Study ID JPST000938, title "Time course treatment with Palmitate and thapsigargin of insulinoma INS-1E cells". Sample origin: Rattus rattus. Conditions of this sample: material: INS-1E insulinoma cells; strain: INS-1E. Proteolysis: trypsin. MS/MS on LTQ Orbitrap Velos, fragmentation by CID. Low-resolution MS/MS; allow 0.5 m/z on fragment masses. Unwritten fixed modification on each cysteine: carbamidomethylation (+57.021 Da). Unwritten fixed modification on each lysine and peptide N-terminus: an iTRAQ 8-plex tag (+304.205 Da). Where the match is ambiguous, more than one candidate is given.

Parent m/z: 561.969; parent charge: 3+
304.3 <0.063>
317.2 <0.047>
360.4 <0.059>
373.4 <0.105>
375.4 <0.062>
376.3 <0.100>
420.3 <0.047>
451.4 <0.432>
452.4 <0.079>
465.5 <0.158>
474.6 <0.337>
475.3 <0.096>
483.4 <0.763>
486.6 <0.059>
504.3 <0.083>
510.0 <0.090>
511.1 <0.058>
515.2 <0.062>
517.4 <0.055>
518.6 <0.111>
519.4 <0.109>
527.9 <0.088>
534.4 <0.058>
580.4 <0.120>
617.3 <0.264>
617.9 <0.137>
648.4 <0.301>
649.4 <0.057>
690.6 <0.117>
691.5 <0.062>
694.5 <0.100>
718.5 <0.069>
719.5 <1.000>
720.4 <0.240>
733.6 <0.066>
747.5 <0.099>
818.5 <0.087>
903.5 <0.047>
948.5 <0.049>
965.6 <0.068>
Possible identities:
* DVEAPSSNEK	confident
PTMs: only the fixed ones
Chemical formula: C57[13C]14H118N18[15N]2O26
Calculated monoisotopic mass: 1682.8937 Da
Bonds covered: 7 of 9
Source protein: NPC intracellular cholesterol transporter 1 (Npc1, G3V7K5)
Protein positions: 163-172
Observed mass: 1682.885 Da
Order not fixed by the main ion series: V2-E3, P5-S6
What each peak is: b1 = 420.3, y1 = 451.4, y6²⁺ = 483.4, y7-H2O²⁺ = 510.0, y2 = 580.4, b9²⁺ = 617.3, b3 = 648.4, b3 iso1 = 649.4, y3 = 694.5, b4 = 719.5, b4 iso1 = 720.4, b6 = 903.5, y6-NH3 = 948.5, y6 = 965.6